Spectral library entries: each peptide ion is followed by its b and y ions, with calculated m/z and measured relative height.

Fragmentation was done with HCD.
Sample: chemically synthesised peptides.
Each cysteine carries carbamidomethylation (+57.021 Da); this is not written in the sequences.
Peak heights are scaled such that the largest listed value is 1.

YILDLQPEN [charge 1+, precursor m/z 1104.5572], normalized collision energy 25
BEGIN PEAKS
262.103 | 0.030 <y2>
277.155 | 0.150 <b2>
359.156 | 0.610 <y3>
390.239 | 0.080 <b3>
487.215 | 0.200 <y4>
505.266 | 0.450 <b4>
618.350 | 0.350 <b5>
715.326 | 0.020 <y6>
746.408 | 1.000 <b6>
828.410 | 0.050 <y7>
843.461 | 0.020 <b7>
972.504 | 0.050 <b8>
END PEAKS

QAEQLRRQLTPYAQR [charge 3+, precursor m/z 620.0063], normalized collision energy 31
BEGIN PEAKS
175.119 | 0.688 <y1>
200.103 | 0.125 <b2>
317.669 | 0.312 <y5²⁺>
441.749 | 0.188 <b7²⁺>
488.764 | 0.062 <y8²⁺>
505.778 | 0.125 <b8²⁺>
537.278 | 0.125 <y4>
562.320 | 0.062 <b9²⁺>
566.815 | 0.188 <y9²⁺>
612.844 | 0.188 <b10²⁺>
634.331 | 1.000 <y5>
735.378 | 0.250 <y6>
742.902 | 0.125 <b12²⁺>
765.437 | 0.062 <y12²⁺>
778.421 | 0.250 <b13²⁺>
829.958 | 0.062 <y13²⁺>
842.450 | 0.375 <b14²⁺>
848.462 | 0.125 <y7>
976.521 | 0.188 <y8>
END PEAKS

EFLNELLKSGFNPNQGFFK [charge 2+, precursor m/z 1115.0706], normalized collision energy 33
BEGIN PEAKS
147.113 | 0.120 <y1>
277.118 | 0.360 <b2>
294.181 | 0.310 <y2>
390.202 | 0.140 <b3>
441.250 | 0.080 <y3>
498.271 | 0.450 <y4>
504.245 | 0.190 <b4>
626.330 | 0.170 <y5>
633.288 | 0.470 <b5>
685.846 | 0.070 <y12²⁺>
740.373 | 0.080 <y6>
742.388 | 0.070 <y13²⁺>
746.372 | 0.270 <b6>
798.930 | 0.060 <y14²⁺>
837.425 | 1.000 <y7>
859.456 | 0.140 <b7>
863.452 | 0.100 <y15²⁺>
894.949 | 0.030 <b16²⁺>
920.473 | 0.090 <y16²⁺>
951.468 | 0.260 <y8>
968.484 | 0.030 <b17²⁺>
977.015 | 0.140 <y17²⁺>
987.551 | 0.030 <b8>
1050.549 | 0.100 <y18²⁺>
1074.583 | 0.170 <b9>
1098.537 | 0.110 <y9>
1155.558 | 0.490 <y10>
1242.590 | 0.910 <y11>
1370.685 | 0.630 <y12>
1392.716 | 0.150 <b12>
1483.769 | 0.380 <y13>
1596.853 | 0.120 <y14>
END PEAKS

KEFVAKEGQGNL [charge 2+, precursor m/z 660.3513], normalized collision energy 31
BEGIN PEAKS
132.102 | 0.085 <y1>
246.145 | 0.085 <y2>
258.145 | 0.339 <b2>
303.166 | 0.085 <y3>
405.213 | 0.339 <b3>
431.225 | 0.051 <y4>
488.246 | 0.068 <y5>
504.282 | 0.475 <b4>
537.783 | 0.085 <b10²⁺>
575.319 | 0.560 <b5>
594.804 | 0.305 <b11²⁺>
617.289 | 0.119 <y6>
703.414 | 0.102 <b6>
745.384 | 0.526 <y7>
816.421 | 1.000 <y8>
832.456 | 0.136 <b7>
889.478 | 0.136 <b8>
915.489 | 0.594 <y9>
1017.536 | 0.153 <b9>
1062.558 | 0.898 <y10>
1074.558 | 0.102 <b10>
1191.600 | 0.475 <y11>
END PEAKS

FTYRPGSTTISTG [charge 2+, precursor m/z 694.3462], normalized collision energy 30
BEGIN PEAKS
177.087 | 0.840 <y2>
249.123 | 0.270 <b2>
264.119 | 0.540 <y3>
455.725 | 0.050 <b8²⁺>
506.248 | 0.430 <b9²⁺>
562.790 | 0.120 <b10²⁺>
568.288 | 0.400 <b4>
606.306 | 0.130 <b11²⁺>
809.394 | 0.080 <b7>
820.405 | 0.080 <y9>
910.442 | 0.210 <b8>
1011.489 | 1.000 <b9>
1124.573 | 0.860 <b10>
1139.569 | 0.100 <y11>
1211.605 | 0.430 <b11>
END PEAKS

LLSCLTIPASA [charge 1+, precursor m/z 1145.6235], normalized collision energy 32
BEGIN PEAKS
177.087 | 0.089 <y2>
227.175 | 0.578 <b2>
248.124 | 0.044 <y3>
314.207 | 0.200 <b3>
345.177 | 1.000 <y4>
458.261 | 0.267 <y5>
474.238 | 0.711 <b4>
587.322 | 0.289 <b5>
688.370 | 0.667 <b6>
801.454 | 0.133 <b7>
END PEAKS

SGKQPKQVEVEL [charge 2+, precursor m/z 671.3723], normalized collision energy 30
BEGIN PEAKS
132.102 | 0.177 <y1>
145.061 | 0.039 <b2>
261.145 | 0.333 <y2>
273.156 | 0.412 <b3>
360.213 | 0.157 <y3>
377.714 | 0.059 <b7²⁺>
401.214 | 1.000 <b4>
427.248 | 0.177 <b8²⁺>
489.255 | 0.059 <y4>
491.769 | 0.804 <b9²⁺>
498.267 | 0.078 <b5>
541.304 | 1.000 <b10²⁺>
599.346 | 0.078 <y10²⁺>
605.825 | 0.941 <b11²⁺>
626.362 | 0.078 <b6>
754.421 | 0.118 <b7>
844.477 | 0.039 <y7>
853.489 | 0.255 <b8>
941.530 | 0.451 <y8>
982.532 | 0.549 <b9>
1069.589 | 0.059 <y9>
1081.600 | 0.627 <b10>
1210.643 | 0.098 <b11>
END PEAKS

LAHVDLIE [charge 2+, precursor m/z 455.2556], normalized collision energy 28
BEGIN PEAKS
148.060 | 0.710 <y1>
261.145 | 0.060 <y2>
268.645 | 0.020 <b5²⁺>
322.187 | 0.110 <b3>
325.187 | 0.010 <b6²⁺>
421.256 | 0.070 <b4>
536.283 | 0.360 <b5>
649.367 | 1.000 <b6>
762.451 | 0.150 <b7>
END PEAKS

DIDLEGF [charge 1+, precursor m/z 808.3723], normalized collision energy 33
BEGIN PEAKS
166.086 | 0.190 <y1>
223.108 | 0.060 <y2>
229.118 | 0.560 <b2>
344.145 | 1.000 <b3>
352.150 | 0.020 <y3>
457.229 | 0.080 <b4>
586.272 | 0.010 <b5>
END PEAKS

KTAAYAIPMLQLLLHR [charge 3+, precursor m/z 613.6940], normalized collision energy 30
BEGIN PEAKS
175.119 | 0.140 <y1>
230.150 | 0.060 <b2>
269.677 | 0.040 <y4²⁺>
301.187 | 0.020 <b3>
303.666 | 0.020 <b6²⁺>
312.178 | 0.170 <y2>
326.219 | 0.050 <y5²⁺>
360.208 | 0.050 <b7²⁺>
372.224 | 0.040 <b4>
390.248 | 0.070 <y6²⁺>
408.734 | 0.250 <b8²⁺>
425.262 | 0.330 <y3>
446.790 | 0.140 <y7²⁺>
474.255 | 0.040 <b9²⁺>
512.310 | 0.020 <y8²⁺>
530.797 | 0.070 <b10²⁺>
535.287 | 0.100 <b5>
538.346 | 0.420 <y4>
560.837 | 1.000 <y9²⁺>
594.826 | 0.080 <b11²⁺>
606.325 | 0.390 <b6>
617.379 | 0.090 <y10²⁺>
651.430 | 0.440 <y5>
652.897 | 0.070 <y11²⁺>
719.409 | 0.760 <b7>
734.429 | 0.100 <y12²⁺>
769.947 | 0.070 <y13²⁺>
779.489 | 0.500 <y6>
805.466 | 0.120 <y14²⁺>
816.461 | 0.010 <b8>
832.981 | 0.010 <b15²⁺>
855.990 | 0.150 <y15²⁺>
892.573 | 0.230 <y7>
947.502 | 0.290 <b9>
1023.613 | 0.070 <y8>
1060.586 | 0.080 <b10>
1120.666 | 0.560 <y9>
1188.645 | 0.060 <b11>
1233.750 | 0.020 <y10>
1301.729 | 0.020 <b12>
END PEAKS

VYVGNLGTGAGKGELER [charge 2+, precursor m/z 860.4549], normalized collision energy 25
BEGIN PEAKS
175.119 | 0.120 <y1>
263.139 | 0.360 <b2>
304.162 | 0.030 <y2>
362.207 | 0.060 <b3>
417.246 | 0.080 <y3>
419.229 | 0.040 <b4>
533.272 | 0.070 <b5>
537.781 | 0.020 <y11²⁺>
546.288 | 0.020 <y4>
594.323 | 0.050 <y12²⁺>
603.310 | 0.190 <y5>
646.356 | 0.160 <b6>
651.344 | 0.110 <y13²⁺>
679.855 | 0.510 <y14²⁺>
703.377 | 0.020 <b7>
729.389 | 1.000 <y15²⁺>
731.405 | 0.040 <y6>
788.426 | 0.170 <y7>
804.425 | 0.020 <b8>
810.921 | 0.230 <y16²⁺>
859.463 | 0.070 <y8>
916.485 | 0.230 <y9>
932.484 | 0.030 <b10>
1017.532 | 0.140 <y10>
1074.554 | 0.630 <y11>
1117.600 | 0.030 <b12>
1187.638 | 0.150 <y12>
1301.681 | 0.060 <y13>
1303.664 | 0.040 <b14>
1358.702 | 0.200 <y14>
1457.771 | 0.080 <y15>
1545.791 | 0.050 <b16>
END PEAKS